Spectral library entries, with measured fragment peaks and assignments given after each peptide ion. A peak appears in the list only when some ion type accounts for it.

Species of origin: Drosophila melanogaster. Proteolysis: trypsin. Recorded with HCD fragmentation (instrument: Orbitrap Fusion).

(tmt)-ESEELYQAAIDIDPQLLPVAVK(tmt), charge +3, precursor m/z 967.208
- 136.076=22 [Imm-Y]
- 157.133=2 [int. AI-CO]
- 169.133=5 [int. PV-CO]
- 172.108=1 [int. QA-CO]
- 185.092=2 [int. DP-CO]
- 185.128=2 [int. AI]
- 197.128=5 [int. PV]
- 198.124=4 [int. PQ-CO]
- 200.103=4 [int. QA]
- 201.123=3 [int. ID-CO]
- 211.144=2 [int. LP]
- 213.087=2 [int. DP]
- 226.118=36 [int. PQ]
- 229.118=5 [int. ID]
- 230.170=17 [whole tag]
- 242.150=1 [int. QL]
- 268.165=7 [int. PVA]
- 271.140=2 [int. QAA]
- 292.129=10 [int. YQ]
- 300.155=3 [int. AID]
- 331.217=2 [a1]
- 339.202=24 [int. PQL]
- 341.145=6 [int. DPQ]
- 344.145=2 [int. DID]
- 359.212=4 [b1]
- 363.166=2 [int. YQA]
- 367.234=2 [int. PVAV]
- 371.192=2 [int. AAID]
- 371.754=2 [y5++]
- 376.275=30 [y1]
- 381.249=1 [int. LPVA]
- 405.213=1 [int. LYQ]
- 446.244=3 [b2]
- 452.286=5 [int. PQLL]
- 454.229=6 [int. IDPQ]
- 457.229=2 [int. IDID]
- 475.343=18 [y2]
- 546.381=27 [y3]
- 547.291=2 [a3]
- 575.287=8 [b3]
- 645.449=5 [y4]
- 676.334=5 [a4]
- 704.329=32 [b4]
- 742.502=100 [y5]
- 789.419=5 [a5]
- 799.403=3 [b5-H2O]
- 817.414=69 [b5]
- 855.586=15 [y6]
- 952.482=4 [a6]
- 962.469=2 [b6-H2O]
- 980.476=32 [b6]
- 1080.540=3 [a7]
- 1108.535=21 [b7]
- 1179.571=16 [b8]
- 1193.781=9 [y9]
- 1233.586=1 [b9-NH3]
- 1250.609=15 [b9]
- 1308.810=2 [y10]
- 1363.690=4 [b10]
- 1478.719=8 [b11]
- 1706.831=4 [b13]
- 1707.832=5 [b13 M+1]
How sure: 99%

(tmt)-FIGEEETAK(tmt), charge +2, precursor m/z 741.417
- 187.072=1 [int. GE]
- 230.170=100 [whole tag]
- 259.092=2 [int. EE]
- 300.156=1 [int. IGE]
- 316.114=1 [int. GEE]
- 349.244=28 [a1]
- 376.276=32 [y1]
- 377.239=63 [b1]
- 429.198=1 [int. IGEE]
- 447.313=18 [y2]
- 462.328=10 [a2]
- 490.323=24 [b2]
- 530.351=1 [y3-H2O]
- 547.344=10 [b3]
- 548.361=22 [y3]
- 648.392=7 [a4]
- 659.393=3 [y4-H2O]
- 676.387=19 [b4]
- 677.404=16 [y4]
- 732.412=6 [prec-H2O++]
- 777.435=6 [a5]
- 788.436=3 [y5-H2O]
- 805.430=17 [b5]
- 806.445=16 [y5]
- 906.478=6 [a6]
- 917.479=2 [y6-H2O]
- 934.473=19 [b6]
- 974.500=3 [y7-H2O]
- 992.510=36 [y7]
- 1007.525=3 [a7]
- 1017.510=3 [b7-H2O]
- 1035.521=12 [b7]
- 1078.562=2 [a8]
- 1087.585=1 [y8-H2O]
- 1088.540=2 [b8-H2O]
- 1105.595=22 [y8]
- 1106.552=3 [b8]
How sure: 99%

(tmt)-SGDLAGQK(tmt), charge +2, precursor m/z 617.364
- 230.170=90 [whole tag]
- 289.208=8 [a1]
- 317.202=16 [b1]
- 346.229=1 [a2]
- 374.224=6 [b2]
- 376.276=32 [y1]
- 471.241=1 [b3-H2O]
- 486.325=1 [y2-H2O]
- 487.308=2 [y2-NH3]
- 489.251=100 [b3]
- 504.335=9 [y2]
- 544.330=1 [y3-NH3]
- 561.357=38 [y3]
- 574.340=4 [a4]
- 602.336=27 [b4]
- 608.360=14 [prec-H2O++]
- 632.393=27 [y4]
- 645.378=7 [a5]
- 673.373=28 [b5]
- 728.449=1 [y5-NH3]
- 730.395=14 [b6]
- 745.478=44 [y5]
- 830.459=7 [a7]
- 842.495=1 [y6-H2O]
- 843.478=1 [y6-NH3]
- 858.453=17 [b7]
- 860.505=5 [y6]
- 917.527=13 [y7]
How sure: 99%

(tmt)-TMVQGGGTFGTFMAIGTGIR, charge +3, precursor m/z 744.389
- 120.081=100 [Imm-F]
- 158.092=6 [y1-NH3]
- 159.077=8 [int. GT]
- 171.113=5 [int. IG]
- 175.119=28 [y1]
- 221.128=15 [int. TF-CO]
- 230.170=53 [whole tag]
- 249.123=6 [int. TF]
- 251.121=6 [int. FM-CO]
- 279.116=7 [int. FM]
- 288.134=19 [int. GTF-H2O]
- 288.203=14 [y2]
- 306.145=9 [int. GTF]
- 328.198=7 [y3-NH3]
- 329.182=5 [int. IGTG]
- 331.218=15 [b1]
- 345.224=10 [y3]
- 350.153=5 [int. FMA]
- 434.263=5 [a2]
- 446.272=15 [y4]
- 462.258=43 [b2]
- 486.267=9 [y5-NH3]
- 503.293=71 [y5]
- 533.332=13 [a3]
- 561.327=73 [b3]
- 616.378=54 [y6]
- 661.391=8 [a4]
- 687.415=83 [y7]
- 689.385=71 [b4]
- 746.407=28 [b5]
- 803.429=34 [b6]
- 818.455=85 [y8]
- 832.455=5 [a7]
- 860.450=48 [b7]
- 933.503=20 [a8]
- 943.487=44 [b8-H2O]
- 961.498=61 [b8]
- 965.524=45 [y9]
- 1066.571=21 [y10]
- 1080.571=8 [a9]
- 1105.582=14 [y11-H2O]
- 1108.566=13 [b9]
- 1123.592=56 [y11]
- 1165.587=7 [b10]
- 1248.624=21 [b11-H2O]
- 1252.650=7 [y12-H2O]
- 1266.636=8 [b11]
- 1270.661=14 [y12]
How sure: 99%

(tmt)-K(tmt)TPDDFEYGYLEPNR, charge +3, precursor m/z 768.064
- 120.081=3 [Imm-F]
- 136.076=23 [Imm-Y]
- 158.093=4 [y1-NH3]
- 175.119=23 [y1]
- 193.097=3 [int. YG-CO]
- 212.103=10 [int. PN]
- 213.087=2 [int. PD]
- 221.092=4 [int. YG]
- 230.171=31 [whole tag]
- 243.134=3 [int. LE]
- 272.136=12 [y2-NH3]
- 294.218=8 [b1++]
- 328.114=4 [int. PDD]
- 344.742=12 [b2++]
- 368.204=3 [y3-H2O]
- 369.188=35 [y3-NH3]
- 384.156=3 [int. YGY]
- 386.215=64 [y3]
- 450.782=45 [b4++]
- 497.248=3 [y4-H2O]
- 499.290=2 [b5-H2O++]
- 508.296=100 [b5++]
- 515.258=10 [y4]
- 559.434=3 [a1]
- 581.830=13 [b6++]
- 587.429=11 [b1]
- 628.343=13 [y5]
- 646.352=35 [b7++]
- 660.482=3 [a2]
- 688.477=6 [b2]
- 727.884=10 [b8++]
- 728.385=12 [b8++ M+1]
- 756.395=30 [b9++]
- 756.896=40 [b9++ M+1]
- 762.396=5 [prec-NH3+++]
- 791.407=8 [y6]
- 837.927=7 [b10++]
- 838.428=14 [b10++ M+1]
- 848.428=28 [y7]
- 900.558=3 [b4]
- 1011.492=23 [y8]
- 1015.585=7 [b5]
- 1140.535=7 [y9]
- 1287.604=15 [y10]
- 1288.607=18 [y10 M+1]
- 1291.697=3 [b7]
- 1292.700=3 [b7 M+1]
- 1402.631=7 [y11]
- 1403.634=10 [y11 M+1]
- 1614.711=3 [y13]
How sure: 99%

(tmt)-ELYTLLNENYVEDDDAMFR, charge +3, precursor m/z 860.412
- 120.081=23 [Imm-F]
- 136.076=45 [Imm-Y]
- 158.092=6 [y1-NH3]
- 175.119=35 [y1]
- 197.128=13 [int. TL-H2O]
- 201.123=7 [int. VE-CO]
- 215.139=5 [int. TL]
- 216.098=7 [int. NE-CO]
- 226.082=12 [int. NE-H2O]
- 228.134=13 [int. LN]
- 229.118=7 [int. VE]
- 230.170=100 [whole tag]
- 244.093=18 [int. NE]
- 245.076=14 [int. ED]
- 250.119=7 [int. NY-CO]
- 278.113=7 [int. NY]
- 302.098=21 [int. DDA]
- 305.160=13 [y2-NH3]
- 322.187=7 [y2]
- 331.217=11 [a1]
- 358.135=7 [int. NEN]
- 359.212=23 [b1]
- 444.302=7 [a2]
- 472.296=32 [b2]
- 524.264=44 [y4]
- 607.364=7 [a3]
- 635.359=32 [b3]
- 639.291=20 [y5]
- 708.411=8 [a4]
- 718.397=40 [b4-H2O]
- 736.407=73 [b4]
- 754.319=16 [y6]
- 821.497=10 [a5]
- 831.481=19 [b5-H2O]
- 849.491=65 [b5]
- 869.345=15 [y7]
- 962.575=22 [b6]
- 980.377=8 [y8-H2O]
- 981.378=8 [y8-H2O M+1]
- 998.388=28 [y8]
- 999.391=29 [y8 M+1]
- 1076.618=7 [b7]
- 1097.455=23 [y9]
How sure: 99%